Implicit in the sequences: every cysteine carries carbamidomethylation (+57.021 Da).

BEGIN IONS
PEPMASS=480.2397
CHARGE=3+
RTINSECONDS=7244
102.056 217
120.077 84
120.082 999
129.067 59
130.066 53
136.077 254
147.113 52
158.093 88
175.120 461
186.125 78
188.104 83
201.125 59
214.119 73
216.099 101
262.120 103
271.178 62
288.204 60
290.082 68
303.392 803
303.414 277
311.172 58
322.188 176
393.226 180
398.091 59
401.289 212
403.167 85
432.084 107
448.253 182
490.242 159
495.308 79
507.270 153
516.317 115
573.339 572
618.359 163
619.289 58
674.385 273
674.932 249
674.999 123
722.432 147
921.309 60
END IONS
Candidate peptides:
* NTLCEFTGDILR (prob. 0.99)
Modifications: only the fixed ones | Theoretical neutral mass: 1437.6922 Da | Precursor mass error: +3.5 ppm | Intensity explained: 48% | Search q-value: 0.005 | Protein: V-type proton ATPase subunit B (Vha55, P31409) | Protein's organism: Drosophila melanogaster | Measured neutral mass: 1437.697 Da | Residues the ladder does not order: N1-T2, L3-F6
Fragment assignments: 102.06 -> immonium E; 120.08 -> immonium F; 158.09 -> y1-NH3; 175.12 -> y1; 188.10 -> a2; 216.10 -> b2; 271.18 -> y2-NH3; 288.20 -> y2; 290.08 -> int(CE); 311.17 -> b3-H2O; 401.29 -> y3; 403.17 -> int(LCE); 516.32 -> y4; 573.34 -> y5; 674.39 -> y6

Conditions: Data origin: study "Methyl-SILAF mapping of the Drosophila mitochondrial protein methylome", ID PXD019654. Sample from Drosophila melanogaster. Larvae grown on holidic food with light or isotope-labelled serine; total larval proteins reduced, alkylated, trypsin-digested, desalted on C18; LC-MS/MS on Q Exactive HF. Digestion protease: trypsin. Note that fragmentation was by HCD.